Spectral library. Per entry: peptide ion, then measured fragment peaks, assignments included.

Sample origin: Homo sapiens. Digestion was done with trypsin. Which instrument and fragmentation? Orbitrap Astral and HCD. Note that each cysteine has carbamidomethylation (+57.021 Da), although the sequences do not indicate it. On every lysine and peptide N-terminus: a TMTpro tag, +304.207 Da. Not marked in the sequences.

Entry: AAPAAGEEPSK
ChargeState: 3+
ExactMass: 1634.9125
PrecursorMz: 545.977
1001.517   12 <b8>
890.491   32
872.487   9 <b7>
862.496   8
819.454   88
801.441   12
791.457   8
743.436   12 <b6>
737.899   8
737.022   17
690.411   54
686.414   9 <b5>
672.403   80
646.387   8
635.404   39 <y3>
615.380   32 <b4>
609.346   8
589.362   100
587.382   12 <a4>
561.368   31
557.290   7
538.352   17 <y2>
518.363   8
512.790   7
501.262   6
490.292   81
481.267   16
451.321   17 <y1>
447.287   16 <b2>
445.749   11
436.743   6
433.271   78
423.227   7
419.295   6 <a2>
410.229   8
405.282   7
401.223   38
392.217   7
387.226   15
378.220   8
376.253   26 <b1>
345.708   36
336.702   87
318.205   19 <y3 2+>
308.192   6
305.217   8
302.135   12
295.184   12
281.186   35
272.672   9
272.126   11
258.107   9
241.082   11
240.134   19
231.097   37
213.086   27
203.104   10
201.087   39
187.071   11
185.091   8
173.093   7
148.059   6
143.082   16
115.086   9
Reliability: secure, 99%